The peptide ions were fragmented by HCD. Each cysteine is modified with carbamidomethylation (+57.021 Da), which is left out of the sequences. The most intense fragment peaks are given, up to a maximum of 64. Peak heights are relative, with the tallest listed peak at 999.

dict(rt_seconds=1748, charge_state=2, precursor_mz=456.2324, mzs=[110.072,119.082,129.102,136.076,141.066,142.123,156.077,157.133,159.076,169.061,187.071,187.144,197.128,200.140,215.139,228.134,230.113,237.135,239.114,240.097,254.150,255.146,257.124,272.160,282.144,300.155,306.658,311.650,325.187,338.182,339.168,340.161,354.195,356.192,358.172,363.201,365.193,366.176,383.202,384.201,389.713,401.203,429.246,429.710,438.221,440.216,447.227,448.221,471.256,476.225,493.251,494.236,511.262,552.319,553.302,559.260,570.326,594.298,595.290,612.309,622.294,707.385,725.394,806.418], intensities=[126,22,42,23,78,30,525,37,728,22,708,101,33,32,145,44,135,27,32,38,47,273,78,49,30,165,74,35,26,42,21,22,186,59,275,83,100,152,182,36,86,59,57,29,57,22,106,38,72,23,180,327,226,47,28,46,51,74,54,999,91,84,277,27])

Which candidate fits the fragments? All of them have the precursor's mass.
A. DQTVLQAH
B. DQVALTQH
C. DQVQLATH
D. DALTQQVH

D
Series b and y, matched ions: 1 for A, 1 for B, 2 for C and 11 for D.

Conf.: confident, 99%
Peak assignments:
110.072: Imm-H
156.077: y1
159.076: a2
169.061: b2-H2O
187.071: b2
187.144: int(LT-CO)
197.128: int(LT-H2O)
200.140: int(QV-CO)
215.139: int(LT)
228.134: int(QV)
230.113: int(TQ)
237.135: y2-H2O
255.146: y2
257.124: int(QQ)
272.160: a3
282.144: b3-H2O
300.155: b3
306.658: y5^2
340.161: int(TQQ-H2O)
354.195: y6-H2O^2
356.192: int(QQV)
358.172: int(TQQ)
363.201: y6^2
365.193: y3-H2O
366.176: y3-NH3
383.202: y3
389.713: y7-H2O^2
401.203: b4
447.227: prec-H2O^2
471.256: int(LTQQ)
493.251: y4-H2O
494.236: y4-NH3
511.262: y4
594.298: y5-H2O
612.309: y5
707.385: y6-H2O
725.394: y6